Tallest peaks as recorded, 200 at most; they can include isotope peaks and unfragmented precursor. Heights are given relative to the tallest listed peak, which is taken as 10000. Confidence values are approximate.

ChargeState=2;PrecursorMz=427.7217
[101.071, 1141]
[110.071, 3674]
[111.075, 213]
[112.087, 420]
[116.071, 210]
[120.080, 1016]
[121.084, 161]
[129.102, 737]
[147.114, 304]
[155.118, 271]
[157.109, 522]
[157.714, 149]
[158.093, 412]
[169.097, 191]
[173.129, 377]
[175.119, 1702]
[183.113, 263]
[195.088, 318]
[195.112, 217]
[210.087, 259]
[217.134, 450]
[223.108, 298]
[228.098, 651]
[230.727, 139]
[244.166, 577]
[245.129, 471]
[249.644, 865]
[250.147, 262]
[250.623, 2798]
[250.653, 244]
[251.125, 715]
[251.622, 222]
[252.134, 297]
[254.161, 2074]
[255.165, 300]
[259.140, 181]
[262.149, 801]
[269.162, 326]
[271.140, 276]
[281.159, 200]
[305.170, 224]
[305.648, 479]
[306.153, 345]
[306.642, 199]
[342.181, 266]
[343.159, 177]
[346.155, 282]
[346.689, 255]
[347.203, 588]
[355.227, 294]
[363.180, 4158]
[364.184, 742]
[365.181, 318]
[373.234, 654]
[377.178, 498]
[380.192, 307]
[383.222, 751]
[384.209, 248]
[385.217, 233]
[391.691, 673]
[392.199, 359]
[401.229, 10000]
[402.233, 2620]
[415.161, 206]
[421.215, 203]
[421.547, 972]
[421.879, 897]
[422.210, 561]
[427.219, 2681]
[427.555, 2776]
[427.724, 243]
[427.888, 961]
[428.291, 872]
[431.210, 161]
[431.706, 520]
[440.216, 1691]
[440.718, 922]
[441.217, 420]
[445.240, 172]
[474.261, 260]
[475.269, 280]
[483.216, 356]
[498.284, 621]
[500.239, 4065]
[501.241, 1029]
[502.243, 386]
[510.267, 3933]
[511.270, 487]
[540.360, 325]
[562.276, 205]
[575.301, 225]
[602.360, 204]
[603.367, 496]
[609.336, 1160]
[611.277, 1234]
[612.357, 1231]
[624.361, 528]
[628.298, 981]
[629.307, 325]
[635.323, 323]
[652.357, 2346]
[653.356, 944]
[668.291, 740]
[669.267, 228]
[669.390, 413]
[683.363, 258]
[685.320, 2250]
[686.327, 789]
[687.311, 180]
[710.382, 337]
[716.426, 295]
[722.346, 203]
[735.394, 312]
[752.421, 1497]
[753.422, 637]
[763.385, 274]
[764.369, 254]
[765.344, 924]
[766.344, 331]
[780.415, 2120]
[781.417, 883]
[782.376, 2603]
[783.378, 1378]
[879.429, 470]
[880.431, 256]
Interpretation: GSTVYATR [fairly high]
Formula: C36H59N11O13
Theoretical neutral mass: 853.4294 Da
Bond coverage: 5 of 7
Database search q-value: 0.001
Neutral mass: 853.429 Da
Residues the ladder does not order: G1-S2, A6-T7
What each peak is:
ion	m/z
imm R-NH3	112.087
y1-H2O	157.109
y1-NH3	158.093
y1	175.119
b3-H2O	228.098
y2-NH3	259.140
y5^2	305.170
y6-H2O^2	346.689
y3	347.203
precursor^2	427.724
y4	510.267
y4 13C	511.270
y5	609.336
y6	710.382
Probably mixed in: RPFPPGQHGMR, charge 3, m/z 427.22; its peaks: b2 254.161, y3 363.180, b3 401.229, b4 498.284, y4 500.239, y5 628.298, b6 652.357, y6 685.320, b7 780.415, y7 782.376, y8 879.429

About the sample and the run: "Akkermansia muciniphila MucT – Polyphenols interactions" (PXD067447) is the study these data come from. Organism: Akkermansia muciniphila ATCC BAA-835. Sample conditions: strain: MucT (ATCC BAA-835); material: cells; medium: basal medium; treatment: vehicle control; time: 21 h. Cleaved with trypsin. Note that the data were acquired on Orbitrap Exploris 480 with HCD fragmentation.